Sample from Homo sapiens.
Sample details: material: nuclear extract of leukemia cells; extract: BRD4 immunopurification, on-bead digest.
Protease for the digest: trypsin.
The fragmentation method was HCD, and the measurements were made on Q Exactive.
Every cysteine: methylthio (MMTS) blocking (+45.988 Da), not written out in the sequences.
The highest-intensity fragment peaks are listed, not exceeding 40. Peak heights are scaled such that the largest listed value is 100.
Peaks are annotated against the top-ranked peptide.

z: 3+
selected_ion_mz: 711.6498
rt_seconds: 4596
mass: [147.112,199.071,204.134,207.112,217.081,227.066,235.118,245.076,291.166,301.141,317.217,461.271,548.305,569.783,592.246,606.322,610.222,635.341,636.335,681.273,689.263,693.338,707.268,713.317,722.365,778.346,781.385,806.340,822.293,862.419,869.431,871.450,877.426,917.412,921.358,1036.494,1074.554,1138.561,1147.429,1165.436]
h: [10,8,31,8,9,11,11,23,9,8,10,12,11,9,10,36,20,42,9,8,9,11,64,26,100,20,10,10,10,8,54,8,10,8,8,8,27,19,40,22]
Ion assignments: 147.112 -> y1 +K, 204.134 -> y2 +G, 317.217 -> y3 +L, 461.271 -> y5 +GS, 548.305 -> y6 +S, 635.341 -> y7 +S, 722.365 -> y8 +S, 869.431 -> y9 +F, 245.076 -> b2 +ED, 1165.436 -> b11, 227.066 -> b2-H2O, 1147.429 -> b11-H2O, 217.081 -> a2, 235.118 -> int(PH), 592.246 -> int(PHNGAD)
Possible identities: {"EDVDPHNGADDVFSSSGSLGK": 0.99}
Modifications: none
Calculated mass: 2131.9294 Da
Precursor error: -0.9 ppm
Explained intensity: 52%
Backbone bonds with an ion: 10 of 20
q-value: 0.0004
Species: Homo sapiens
Order not fixed by the main ion series: E1-D2, V3-D11, G17-S18